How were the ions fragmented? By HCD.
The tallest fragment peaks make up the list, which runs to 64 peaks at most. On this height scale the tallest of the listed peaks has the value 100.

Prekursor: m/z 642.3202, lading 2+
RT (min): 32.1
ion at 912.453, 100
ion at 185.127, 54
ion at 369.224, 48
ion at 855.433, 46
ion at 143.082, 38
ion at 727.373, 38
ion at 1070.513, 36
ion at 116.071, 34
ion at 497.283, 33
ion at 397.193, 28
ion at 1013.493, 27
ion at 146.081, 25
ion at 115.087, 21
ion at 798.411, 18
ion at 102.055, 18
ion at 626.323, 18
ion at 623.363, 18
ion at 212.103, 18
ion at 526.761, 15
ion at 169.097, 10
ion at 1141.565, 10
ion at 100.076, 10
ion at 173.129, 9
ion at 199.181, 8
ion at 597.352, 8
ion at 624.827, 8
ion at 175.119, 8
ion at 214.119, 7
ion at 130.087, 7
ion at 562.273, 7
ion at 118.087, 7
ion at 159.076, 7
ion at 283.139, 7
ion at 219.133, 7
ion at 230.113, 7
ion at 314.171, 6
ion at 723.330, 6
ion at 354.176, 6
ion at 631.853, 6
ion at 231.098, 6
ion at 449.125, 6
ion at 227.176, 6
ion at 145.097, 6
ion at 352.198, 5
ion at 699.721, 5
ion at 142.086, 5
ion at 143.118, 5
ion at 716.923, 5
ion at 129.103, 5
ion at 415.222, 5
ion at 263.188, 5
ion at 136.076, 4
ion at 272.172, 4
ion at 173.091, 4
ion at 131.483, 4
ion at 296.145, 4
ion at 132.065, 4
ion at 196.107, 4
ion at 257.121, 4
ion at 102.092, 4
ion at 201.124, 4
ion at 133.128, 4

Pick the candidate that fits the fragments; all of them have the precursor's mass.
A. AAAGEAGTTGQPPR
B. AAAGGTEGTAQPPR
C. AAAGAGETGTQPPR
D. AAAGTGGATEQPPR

The answer is AAAGTGGATEQPPR, option D. b and y ions that find a matching peak: 9 for A, 10 for B, 9 for C and 14 for D.

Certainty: 99%
Labelled peaks: 175.119 is y1; 272.172 is y2; 369.224 is y3; 497.283 is y4; 626.323 is y5; 727.373 is y6; 798.411 is y7; 855.433 is y8; 912.453 is y9; 1013.493 is y10; 1070.513 is y11; 1141.565 is y12; 143.082 is b2; 214.119 is b3; 352.198 is y3-NH3; 526.761 is y11-H2O++; 562.273 is y12-H2O++; 196.107 is b3-H2O; 354.176 is b5-H2O; 115.087 is a2; 145.097 is internal AT-CO; 159.076 is internal GT; 173.091 is internal AT; 212.103 is internal AGT-H2O; 230.113 is internal AGT; 231.098 is internal TE; 102.055 is imm E